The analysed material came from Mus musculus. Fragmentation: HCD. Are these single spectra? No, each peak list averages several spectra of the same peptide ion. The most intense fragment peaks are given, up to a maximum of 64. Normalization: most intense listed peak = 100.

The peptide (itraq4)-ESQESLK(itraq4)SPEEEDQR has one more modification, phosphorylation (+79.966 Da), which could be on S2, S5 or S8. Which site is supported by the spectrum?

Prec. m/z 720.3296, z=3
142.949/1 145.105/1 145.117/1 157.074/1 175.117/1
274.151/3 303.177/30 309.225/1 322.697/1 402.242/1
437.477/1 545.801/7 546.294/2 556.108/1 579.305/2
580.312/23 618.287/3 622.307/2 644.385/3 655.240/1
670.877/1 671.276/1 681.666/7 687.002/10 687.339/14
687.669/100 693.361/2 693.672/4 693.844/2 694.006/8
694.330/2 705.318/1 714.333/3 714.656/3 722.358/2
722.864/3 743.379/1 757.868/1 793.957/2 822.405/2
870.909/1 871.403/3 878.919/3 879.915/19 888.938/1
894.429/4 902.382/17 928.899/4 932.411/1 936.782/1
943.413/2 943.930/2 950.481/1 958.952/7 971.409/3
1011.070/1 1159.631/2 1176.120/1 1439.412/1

The modified residue is S8: (itraq4)-ESQESLK(itraq4)S(ph)PEEEDQR. Judged by b7(2+) at 545.801, y9(2+) at 671.276 and b5 at 705.318, the fit is to S8 and not to S5. b7(2+) at 545.801, b4 at 618.287 and b5 at 705.318 can be explained by S8 but not by S2.

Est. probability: 99%
Assignments: [(145.105, "tag ion"), (175.117, "y1"), (274.151, "b1"), (303.177, "y2"), (545.801, "b7(2+)"), (546.294, "b7(2+) M+1"), (580.312, "b8-H3PO4(2+)"), (618.287, "b4"), (622.307, "y9-H3PO4(2+)"), (671.276, "y9(2+)"), (687.669, "precursor-H3PO4(3+)"), (693.361, "b10-H3PO4(2+)"), (705.318, "b5"), (714.333, "precursor-H2O(3+)"), (714.656, "precursor-NH3(3+)"), (722.358, "y11-H3PO4(2+)"), (722.864, "y11-H3PO4(2+) M+1"), (757.868, "b11-H3PO4(2+)"), (822.405, "b12-H3PO4(2+)"), (871.403, "b12(2+)"), (879.915, "b13-H3PO4(2+)"), (894.429, "y14-H3PO4(2+)"), (902.382, "y7"), (928.899, "b13(2+)"), (943.413, "y14(2+)"), (943.930, "b14-H3PO4(2+)"), (971.409, "y8-H3PO4"), (1159.631, "b8-H3PO4")]